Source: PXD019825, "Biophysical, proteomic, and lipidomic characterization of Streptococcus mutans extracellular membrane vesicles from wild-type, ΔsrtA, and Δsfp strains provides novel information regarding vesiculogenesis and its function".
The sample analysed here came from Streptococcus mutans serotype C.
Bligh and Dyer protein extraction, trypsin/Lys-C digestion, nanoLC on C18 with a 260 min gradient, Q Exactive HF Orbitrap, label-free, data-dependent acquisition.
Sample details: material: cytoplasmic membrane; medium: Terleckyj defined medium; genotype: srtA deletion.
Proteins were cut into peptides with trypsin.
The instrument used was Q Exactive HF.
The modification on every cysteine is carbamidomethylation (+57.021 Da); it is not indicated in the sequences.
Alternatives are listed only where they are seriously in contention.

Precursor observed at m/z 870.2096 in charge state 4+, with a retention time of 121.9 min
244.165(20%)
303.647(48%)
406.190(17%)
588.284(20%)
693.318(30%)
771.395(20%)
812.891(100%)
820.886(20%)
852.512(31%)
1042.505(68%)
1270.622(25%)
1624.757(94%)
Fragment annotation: 588.284 [internal PMM(+15.99)LV], 771.395 [y7], 812.891 [y15++], 852.512 [b8], 1042.505 [y10], 1624.757 [y15]
ID: TAKPVILEPMM(+15.99)LVTITVPEENLGDVMGHVTAR (prob. 30%); alternatively TAKPVILEPM(+15.99)MLVTITVPEENLGDVMGHVTAR (prob. 30%)
Neutral mass: 3476.809 Da